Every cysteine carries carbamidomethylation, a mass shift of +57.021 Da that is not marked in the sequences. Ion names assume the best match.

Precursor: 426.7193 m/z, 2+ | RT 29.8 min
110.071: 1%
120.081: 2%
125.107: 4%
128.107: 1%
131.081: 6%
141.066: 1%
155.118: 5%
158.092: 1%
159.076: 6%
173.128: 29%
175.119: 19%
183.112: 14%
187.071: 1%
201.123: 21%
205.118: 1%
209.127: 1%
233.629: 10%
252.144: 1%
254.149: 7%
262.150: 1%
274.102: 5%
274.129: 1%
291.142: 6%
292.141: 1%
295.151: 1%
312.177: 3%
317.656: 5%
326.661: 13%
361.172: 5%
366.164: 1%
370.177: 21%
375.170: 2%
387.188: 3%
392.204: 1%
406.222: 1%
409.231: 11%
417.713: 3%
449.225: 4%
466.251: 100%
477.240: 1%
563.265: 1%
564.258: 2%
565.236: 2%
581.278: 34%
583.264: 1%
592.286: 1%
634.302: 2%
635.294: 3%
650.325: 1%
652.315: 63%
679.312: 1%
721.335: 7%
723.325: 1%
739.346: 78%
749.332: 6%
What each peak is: 110.071 [Imm-H]; 131.081 [int. SA-CO]; 141.066 [int. SA-H2O]; 158.092 [y1-NH3]; 159.076 [int. SA]; 173.128 [a2]; 175.119 [y1]; 183.112 [b2-H2O]; 187.071 [int. AD]; 201.123 [b2]; 233.629 [y4++]; 254.149 [b3-H2O]; 274.102 [int. SAD]; 291.142 [y5++]; 292.141 [int. GPH]; 295.151 [y2-NH3]; 312.177 [y2]; 317.656 [y6-H2O++]; 326.661 [y6++]; 361.172 [y7-H2O++]; 370.177 [y7++]; 387.188 [b4]; 392.204 [y3-NH3]; 409.231 [y3]; 417.713 [prec-H2O++]; 449.225 [y4-NH3]; 466.251 [y4]; 563.265 [y5-H2O]; 581.278 [y5]; 634.302 [y6-H2O]; 635.294 [y6-NH3]; 652.315 [y6]; 721.335 [y7-H2O]; 739.346 [y7]
Plausible peptides:
- LSADGPHR, probability 99%
Calculated monoisotopic mass: 851.4250 Da
From protein: Ethanolamine-phosphate phospho-lyase (ETNPPL, Q8TBG4)
Location: 399-406
Observed mass: 851.424 Da

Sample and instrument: Source organism: Homo sapiens. Fragment ions were generated by HCD.